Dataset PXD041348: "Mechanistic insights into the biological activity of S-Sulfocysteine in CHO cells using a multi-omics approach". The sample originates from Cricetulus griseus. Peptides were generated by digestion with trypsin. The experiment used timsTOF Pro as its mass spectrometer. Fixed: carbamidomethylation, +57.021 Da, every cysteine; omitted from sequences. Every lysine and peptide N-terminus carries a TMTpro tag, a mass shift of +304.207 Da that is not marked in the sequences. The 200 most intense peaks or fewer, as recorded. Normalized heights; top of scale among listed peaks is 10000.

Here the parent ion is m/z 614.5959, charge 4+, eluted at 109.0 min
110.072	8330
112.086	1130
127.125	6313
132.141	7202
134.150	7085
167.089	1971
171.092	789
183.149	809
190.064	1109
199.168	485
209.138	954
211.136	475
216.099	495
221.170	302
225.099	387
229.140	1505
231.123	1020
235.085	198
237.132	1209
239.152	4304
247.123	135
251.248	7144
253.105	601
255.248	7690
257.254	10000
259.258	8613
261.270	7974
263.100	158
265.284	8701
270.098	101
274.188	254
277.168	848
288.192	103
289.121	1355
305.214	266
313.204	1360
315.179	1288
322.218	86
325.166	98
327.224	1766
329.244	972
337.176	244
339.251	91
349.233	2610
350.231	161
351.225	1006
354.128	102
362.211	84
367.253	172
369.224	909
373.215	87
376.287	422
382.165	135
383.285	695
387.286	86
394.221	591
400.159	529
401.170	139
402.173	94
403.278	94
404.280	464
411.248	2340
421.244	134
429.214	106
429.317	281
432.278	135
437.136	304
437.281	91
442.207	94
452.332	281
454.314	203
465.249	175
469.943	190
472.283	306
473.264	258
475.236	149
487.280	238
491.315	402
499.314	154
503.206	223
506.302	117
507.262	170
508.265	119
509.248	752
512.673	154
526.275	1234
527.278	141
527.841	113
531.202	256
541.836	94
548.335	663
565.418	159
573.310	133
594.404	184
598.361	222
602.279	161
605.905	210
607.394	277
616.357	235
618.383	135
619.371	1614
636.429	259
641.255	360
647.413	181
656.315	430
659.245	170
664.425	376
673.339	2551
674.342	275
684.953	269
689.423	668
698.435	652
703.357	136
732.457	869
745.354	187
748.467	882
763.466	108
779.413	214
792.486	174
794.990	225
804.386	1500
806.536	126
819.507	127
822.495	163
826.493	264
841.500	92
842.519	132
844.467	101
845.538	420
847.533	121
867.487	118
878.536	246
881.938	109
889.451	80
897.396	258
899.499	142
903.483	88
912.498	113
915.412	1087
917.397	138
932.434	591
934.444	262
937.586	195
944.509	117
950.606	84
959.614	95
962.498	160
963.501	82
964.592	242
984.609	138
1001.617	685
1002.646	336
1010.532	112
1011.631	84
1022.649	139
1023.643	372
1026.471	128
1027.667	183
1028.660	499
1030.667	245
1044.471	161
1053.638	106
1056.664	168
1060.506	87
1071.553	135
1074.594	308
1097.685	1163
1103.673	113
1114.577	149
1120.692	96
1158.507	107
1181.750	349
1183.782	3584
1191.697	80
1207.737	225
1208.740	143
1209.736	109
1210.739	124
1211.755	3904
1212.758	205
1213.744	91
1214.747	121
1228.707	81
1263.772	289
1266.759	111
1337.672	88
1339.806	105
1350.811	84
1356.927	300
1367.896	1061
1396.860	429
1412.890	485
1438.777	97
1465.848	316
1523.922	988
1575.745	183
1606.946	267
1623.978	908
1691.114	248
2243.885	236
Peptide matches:
* VSGALIRPLPSQQMFDHVR | 99%
Formula: C103[13C]7H180N30[15N]2O29S; Calculated mass: 2454.3490 Da; Mass error: +2.2 ppm; Matched intensity: 36%; Backbone bonds with an ion: 14 of 18; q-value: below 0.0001; Source protein: protein disulfide-isomerase (Tmx3, A0A9J7FHT2); Position in protein: 158-176; Taxon: Cricetulus griseus
Ion assignments: 274.188 y2 | 411.248 y3 | 526.275 y4 | 673.339 y5 | 337.176 y5^2 | 804.386 y6 | 932.434 y7 | 1060.506 y8 | 404.280 b1 | 491.315 b2 | 548.335 b3 | 619.371 b4 | 732.457 b5 | 845.538 b6 | 1211.755 b9 | 698.435 b11^2 | 1523.922 b12 | 826.493 b13^2 | 394.221 y3-NH3 | 508.265 y4-H2O | 509.248 y4-NH3 | 656.315 y5-NH3 | 915.412 y7-NH3 | 984.609 b7-NH3 | 689.423 b11-H2O^2 | 376.287 a1 | 1183.782 a9 | 216.099 SGA internal | 400.159 FDH internal | 454.314 ALIR internal | 531.202 MFDH internal | 110.072 imm(H) | 112.086 imm(R-NH3) | 305.214 intact tag | 127.125 reporter | 132.141 reporter | 134.150 reporter | 527.278 y4 isotope | 674.342 y5 isotope | 1212.758 b9 isotope